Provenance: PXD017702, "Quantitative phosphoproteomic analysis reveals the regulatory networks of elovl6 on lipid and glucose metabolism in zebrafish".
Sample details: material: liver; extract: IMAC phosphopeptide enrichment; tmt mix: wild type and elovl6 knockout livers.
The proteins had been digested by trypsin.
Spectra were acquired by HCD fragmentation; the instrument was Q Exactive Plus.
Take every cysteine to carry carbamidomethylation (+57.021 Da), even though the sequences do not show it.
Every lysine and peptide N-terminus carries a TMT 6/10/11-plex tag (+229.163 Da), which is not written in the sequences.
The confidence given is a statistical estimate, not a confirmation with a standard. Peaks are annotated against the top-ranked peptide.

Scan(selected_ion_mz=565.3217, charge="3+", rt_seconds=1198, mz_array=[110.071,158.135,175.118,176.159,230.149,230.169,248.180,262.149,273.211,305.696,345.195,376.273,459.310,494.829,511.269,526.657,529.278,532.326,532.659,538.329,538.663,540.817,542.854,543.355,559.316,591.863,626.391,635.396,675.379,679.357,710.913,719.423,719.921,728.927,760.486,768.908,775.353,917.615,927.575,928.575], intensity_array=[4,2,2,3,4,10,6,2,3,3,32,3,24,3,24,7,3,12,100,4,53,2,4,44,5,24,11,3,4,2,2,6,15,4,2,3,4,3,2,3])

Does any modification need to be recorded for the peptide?
Yes: phosphorylation on S3.

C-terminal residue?
Lysine (K).

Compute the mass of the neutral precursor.
(m/z − 1.00728) × 3 = 1692.943 Da.

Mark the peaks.
prec-H3PO4+++ (532.66), y_6++ (543.36), b_1+ (345.20), y_4++ (459.31), b_3-H3PO4+ (511.27), y_8-H3PO4++ (626.39), tag ion (230.17), prec-H2O+++ (559.32), y_8++ (675.38), y_1+ (376.27), y_4+ (917.62), y_5++ (494.83), b_5-H3PO4+ (679.36)

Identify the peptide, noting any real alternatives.
DPS[+79.9663]PAPSKK
Conf.: 0.99
Lower-ranked matches: none found

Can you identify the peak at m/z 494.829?
Peak at m/z 494.829, assigned y_5++: the last 5 residues (APSKK), charge 2+.

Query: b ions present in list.
b1.

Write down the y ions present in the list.
y1, y4, y5, y6 and y8.